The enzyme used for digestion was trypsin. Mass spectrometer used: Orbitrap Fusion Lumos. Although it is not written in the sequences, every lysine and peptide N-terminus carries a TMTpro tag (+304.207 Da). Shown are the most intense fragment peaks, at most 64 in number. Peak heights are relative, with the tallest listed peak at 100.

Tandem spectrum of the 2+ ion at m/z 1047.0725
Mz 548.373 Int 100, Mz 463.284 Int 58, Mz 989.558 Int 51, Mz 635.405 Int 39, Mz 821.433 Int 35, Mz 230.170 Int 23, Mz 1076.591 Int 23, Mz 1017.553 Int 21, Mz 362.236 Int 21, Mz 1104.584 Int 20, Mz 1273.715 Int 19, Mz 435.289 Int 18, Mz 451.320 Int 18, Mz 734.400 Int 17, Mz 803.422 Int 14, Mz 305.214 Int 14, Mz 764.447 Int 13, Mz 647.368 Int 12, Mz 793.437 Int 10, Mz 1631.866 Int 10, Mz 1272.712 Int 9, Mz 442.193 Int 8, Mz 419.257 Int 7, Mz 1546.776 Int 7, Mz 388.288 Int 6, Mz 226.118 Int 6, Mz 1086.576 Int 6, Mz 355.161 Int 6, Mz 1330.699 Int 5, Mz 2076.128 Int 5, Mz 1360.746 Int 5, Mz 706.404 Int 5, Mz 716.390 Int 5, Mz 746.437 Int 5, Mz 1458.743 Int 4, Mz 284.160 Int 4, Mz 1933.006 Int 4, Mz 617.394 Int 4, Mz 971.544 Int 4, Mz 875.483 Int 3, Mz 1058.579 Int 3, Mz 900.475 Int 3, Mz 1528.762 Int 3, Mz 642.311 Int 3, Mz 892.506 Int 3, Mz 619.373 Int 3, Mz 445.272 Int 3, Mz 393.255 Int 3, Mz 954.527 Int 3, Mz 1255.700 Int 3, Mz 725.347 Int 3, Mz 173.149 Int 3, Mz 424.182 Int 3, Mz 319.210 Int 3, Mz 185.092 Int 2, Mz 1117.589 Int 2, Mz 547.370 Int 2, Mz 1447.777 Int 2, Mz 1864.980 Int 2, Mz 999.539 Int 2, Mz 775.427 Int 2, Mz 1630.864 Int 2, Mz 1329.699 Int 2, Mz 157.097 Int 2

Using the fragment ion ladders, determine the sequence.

The precursor ion (m/z 1047.0725, charge 2+) has a neutral mass of 2092.130 Da.

y series, read from the C-terminus, starting from water plus a proton (19.018):
y1 451.320: +432.302 = K(+304.21)
y2 548.373: +97.053 = P
y3 635.405: +87.032 = S
y4 764.447: +129.042 = E
y5 892.506: +128.059 = Q
y6 989.558: +97.052 = P
y7 1076.591: +87.033 = S
y9 1272.712: +196.121 = possibly P + V (order not shown)
y? 1630.864: +358.152 = a gap of unknown composition
From: last y ion; to: whole peptide (MH+); difference: 462.27 = possibly A + S, or G + T, after taking off the terminal +304.21 (order not shown)

The b series is read from the N-terminus and starts from a proton (1.007):
b1 362.236: +361.229 = G with the terminal +304.21
b2 463.284: +101.048 = T
b4 647.368: +184.084 = possibly P + S (order not shown)
b5 734.400: +87.032 = S
b6 821.433: +87.033 = S
b8 1017.553: +196.120 = possibly P + V (order not shown)
b9 1104.584: +87.031 = S
b11 1329.699: +225.115 = possibly P + Q (order not shown)
b12 1458.743: +129.044 = E
Spacing between the final b ion and MH+ minus water: 616.38 = a gap of unknown composition

Reading, N- to C-terminus: GT<184.084>SS<196.120>SPQESPK (unresolved stretches are given as masses).

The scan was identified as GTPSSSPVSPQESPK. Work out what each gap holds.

PS accounts for the 184.084 gap (calc. 184.085).
PV accounts for the 196.120 gap (calc. 196.121).
Its calculated mass is 2092.130 Da, and the precursor gives 2092.130.

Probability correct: 99%
Peak annotations: {"157.097": "int PS-CO", "185.092": "int PS", "226.118": "int PQ", "284.160": "int SPV", "305.214": "whole tag", "355.161": "int PQE", "362.236": "b1", "435.289": "a2", "442.193": "int SPQE", "445.272": "b2-H2O", "451.320": "y1", "463.284": "b2", "548.373": "y2", "617.394": "y3-H2O", "619.373": "a4", "635.405": "y3", "647.368": "b4", "706.404": "a5", "716.390": "b5-H2O", "734.400": "b5", "746.437": "y4-H2O", "764.447": "y4", "793.437": "a6", "803.422": "b6-H2O", "821.433": "b6", "875.483": "y5-NH3", "892.506": "y5", "900.475": "b7-H2O", "971.544": "y6-H2O", "989.558": "y6", "999.539": "b8-H2O", "1017.553": "b8", "1058.579": "y7-H2O", "1076.591": "y7", "1086.576": "b9-H2O", "1104.584": "b9", "1272.712": "y9", "1329.699": "b11", "1458.743": "b12", "1630.864": "y13"}